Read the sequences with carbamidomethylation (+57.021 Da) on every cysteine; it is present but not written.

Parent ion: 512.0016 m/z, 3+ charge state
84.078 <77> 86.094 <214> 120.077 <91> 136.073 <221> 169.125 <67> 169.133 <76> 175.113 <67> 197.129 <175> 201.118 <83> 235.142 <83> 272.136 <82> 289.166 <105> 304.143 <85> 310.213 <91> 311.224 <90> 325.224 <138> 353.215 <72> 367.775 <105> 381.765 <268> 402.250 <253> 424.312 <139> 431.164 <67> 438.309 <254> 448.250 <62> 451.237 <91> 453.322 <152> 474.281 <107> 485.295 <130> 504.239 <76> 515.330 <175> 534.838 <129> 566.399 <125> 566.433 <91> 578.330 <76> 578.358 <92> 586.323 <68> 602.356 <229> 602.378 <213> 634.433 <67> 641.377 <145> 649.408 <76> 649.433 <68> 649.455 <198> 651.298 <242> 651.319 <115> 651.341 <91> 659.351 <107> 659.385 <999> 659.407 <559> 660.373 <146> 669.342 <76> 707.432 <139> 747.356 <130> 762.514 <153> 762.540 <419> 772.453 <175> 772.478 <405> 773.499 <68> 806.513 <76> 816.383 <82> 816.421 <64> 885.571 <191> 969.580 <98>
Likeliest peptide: KKPVPVLLGSLLNR
Match probability: 0.99
Other candidates: none found
PTMs: none
Molecular formula: C71H128N20O17
Calculated monoisotopic mass: 1532.9766 Da
Bonds covered: 8 of 13
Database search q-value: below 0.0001
From protein: NACHT, LRR and PYD domains-containing protein 2 (NLRP2, Q9NX02)
Position in protein: 311-324
Species: Homo sapiens
Stretches of unproven order: K1-V4, P5-V6, N13-R14
Annotated peaks: 86.094 imm(L/I), 272.136 y2-NH3, 289.166 y2, 310.213 int. PVL, 325.224 b6(2+), 381.765 b7(2+), 402.250 y3, 438.309 b8(2+), 453.322 b4, 515.330 y4, 602.356 y5, 641.377 y6-H2O, 649.433 b6, 659.385 y6, 762.514 b7, 772.478 y7

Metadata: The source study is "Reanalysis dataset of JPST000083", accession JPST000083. The sample was taken from Homo sapiens. Deep proteome profiling of a human induced pluripotent stem cell line by single-shot LC-MS/MS on a two-meter monolithic silica C18 capillary column without prefractionation. there are no experimental groups. Conditions of this sample: strain: 414C2 induced pluripotent stem cell line; material: cells. The proteins underwent trypsin digestion. Instrument | TripleTOF 5600.